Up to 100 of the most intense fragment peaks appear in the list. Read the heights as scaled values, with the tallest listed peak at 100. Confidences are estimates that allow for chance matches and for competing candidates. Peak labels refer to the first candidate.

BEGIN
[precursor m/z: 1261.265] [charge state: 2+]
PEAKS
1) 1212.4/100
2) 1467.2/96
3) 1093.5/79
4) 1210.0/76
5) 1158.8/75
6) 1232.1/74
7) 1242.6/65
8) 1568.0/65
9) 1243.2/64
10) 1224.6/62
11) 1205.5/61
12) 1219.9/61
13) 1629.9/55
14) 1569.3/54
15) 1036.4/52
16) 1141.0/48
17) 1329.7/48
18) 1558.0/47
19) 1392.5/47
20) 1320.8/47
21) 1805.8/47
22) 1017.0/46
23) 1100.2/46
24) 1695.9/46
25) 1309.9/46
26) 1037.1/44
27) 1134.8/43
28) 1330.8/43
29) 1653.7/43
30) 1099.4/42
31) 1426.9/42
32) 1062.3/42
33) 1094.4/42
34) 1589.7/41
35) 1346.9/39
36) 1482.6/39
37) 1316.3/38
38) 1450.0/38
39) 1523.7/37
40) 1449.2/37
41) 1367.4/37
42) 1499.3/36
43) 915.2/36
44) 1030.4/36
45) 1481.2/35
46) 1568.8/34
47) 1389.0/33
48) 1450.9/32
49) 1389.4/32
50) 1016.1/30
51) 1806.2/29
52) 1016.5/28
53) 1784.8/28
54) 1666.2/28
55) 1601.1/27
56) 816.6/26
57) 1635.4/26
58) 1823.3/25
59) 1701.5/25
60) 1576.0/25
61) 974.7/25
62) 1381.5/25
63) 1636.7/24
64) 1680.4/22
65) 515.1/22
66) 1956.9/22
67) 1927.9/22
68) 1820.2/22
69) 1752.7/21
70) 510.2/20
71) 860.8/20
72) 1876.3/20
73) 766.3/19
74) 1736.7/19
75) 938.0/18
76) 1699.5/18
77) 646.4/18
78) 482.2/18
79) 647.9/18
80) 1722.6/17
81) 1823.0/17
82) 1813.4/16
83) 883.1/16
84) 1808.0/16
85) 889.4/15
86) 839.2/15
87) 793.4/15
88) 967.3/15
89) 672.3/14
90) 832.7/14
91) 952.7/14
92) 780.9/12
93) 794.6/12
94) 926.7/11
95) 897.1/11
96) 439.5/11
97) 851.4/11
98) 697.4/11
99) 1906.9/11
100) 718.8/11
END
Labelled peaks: 816.6 -> y8, 915.2 -> y9, 1016.5 -> y10, 1242.6 -> y12, 1329.7 -> y13, 1956.9 -> y20, 1876.3 -> b20, 646.4 -> y6 or b7-H2O, 1330.8 -> y13 isotope
Best hit: VIPIAAVTGASVLSLITVIGESLGLK
Match probability: 90%
Mods: none; Monoisotopic mass: 2520.5142 Da; From protein: Sec sixty-one protein homolog (SSH1, P38353); Protein positions: 422-447; Taxon: Saccharomyces cerevisiae; Precursor neutral mass: 2520.515 Da; Residues the ladder does not order: V1-A6, V7-L13, I19-G20, E21-K26

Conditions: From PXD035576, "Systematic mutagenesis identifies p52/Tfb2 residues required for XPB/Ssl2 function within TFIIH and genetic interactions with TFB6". The sample was taken from Saccharomyces cerevisiae. Conditions of this sample: material: Rad3-protein A immunoprecipitate (TFIIH) from whole-cell extract; medium: CSM minus leucine; extract: IgG pull-down, TEV elution, trypsin digest. The proteins had been digested by trypsin. Mass spectrometer used: Orbitrap Eclipse. Fragment masses are of low resolution, good to about 0.5 m/z.